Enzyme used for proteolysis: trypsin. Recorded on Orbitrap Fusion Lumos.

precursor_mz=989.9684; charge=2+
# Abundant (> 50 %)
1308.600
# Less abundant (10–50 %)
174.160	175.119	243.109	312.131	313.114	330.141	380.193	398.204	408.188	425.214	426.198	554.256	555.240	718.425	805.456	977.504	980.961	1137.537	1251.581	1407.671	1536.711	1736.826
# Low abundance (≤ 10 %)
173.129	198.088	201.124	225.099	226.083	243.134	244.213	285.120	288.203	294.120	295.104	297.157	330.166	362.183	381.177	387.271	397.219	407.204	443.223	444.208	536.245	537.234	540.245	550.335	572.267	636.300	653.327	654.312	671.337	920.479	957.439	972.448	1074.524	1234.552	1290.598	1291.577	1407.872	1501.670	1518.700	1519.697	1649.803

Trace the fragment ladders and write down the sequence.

Converting the precursor at m/z 989.9684 (2+) to neutral mass gives 1977.922 Da.

The y series is read from the C-terminus and starts from water plus a proton (19.018):
y1 175.119: +156.101 = R
y2 288.203: +113.084 = L/I
y3 387.271: +99.068 = V
y4 550.335: +163.064 = Y
y6 718.425: +168.090 = perhaps A + P (order unknown)
y7 805.456: +87.031 = S
y8 920.479: +115.023 = D
y9 977.504: +57.025 = G
y10 1137.537: +160.033 = C(+57.02)
y11 1251.581: +114.044 = N
y12 1308.600: +57.019 = G
y13 1407.671: +99.071 = V
y14 1536.711: +129.040 = E
y15 1649.803: +113.092 = L/I
y16 1736.826: +87.023 = S
From the last y ion to the whole peptide (MH+): 242.10 = perhaps N + Q (order unknown)

Reading the b ions from the N-terminus, with a proton (1.007) as the start:
b2 243.109: +242.102 = perhaps N + Q (order unknown)
b3 330.141: +87.032 = S
b4 443.223: +113.082 = L/I
b5 572.267: +129.044 = E
b6 671.337: +99.070 = V

So far the sequence reads [242.102]SLEVGNC(+57.02)GDS[168.090]YVLR, with masses in place of the unread parts. L = Leu or Ile.

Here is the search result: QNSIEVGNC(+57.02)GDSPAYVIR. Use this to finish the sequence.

242.102 Da is QN, whose residues add up to 242.102.
168.090 Da is PA, whose residues add up to 168.090.
Its calculated mass is 1977.921 Da, and the precursor gives 1977.922.

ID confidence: 99%
Fragment assignments:
ion	m/z
y1	175.12
y2	288.20
y3	387.27
y4	550.34
y6	718.43
y7	805.46
y8	920.48
y9	977.50
y10	1137.54
y11	1251.58
y12	1308.60
y13	1407.67
y14	1536.71
y15	1649.80
y16	1736.83
b2	243.11
b3	330.14
b4	443.22
b5	572.27
b6	671.34
y11-NH3	1234.55
y12-H2O	1290.60
y12-NH3	1291.58
y14-H2O	1518.70
y14-NH3	1519.70
b2-H2O	225.10
b2-NH3	226.08
b3-H2O	312.13
b3-NH3	313.11
b4-H2O	425.21
b4-NH3	426.20
b5-H2O	554.26
b5-NH3	555.24
b6-H2O	653.33
b6-NH3	654.31
prec-H2O^2+	980.96
internal-SI-CO	173.13
internal-SI	201.12
internal-IE	243.13
internal-SIE	330.17
internal-NSIE	444.21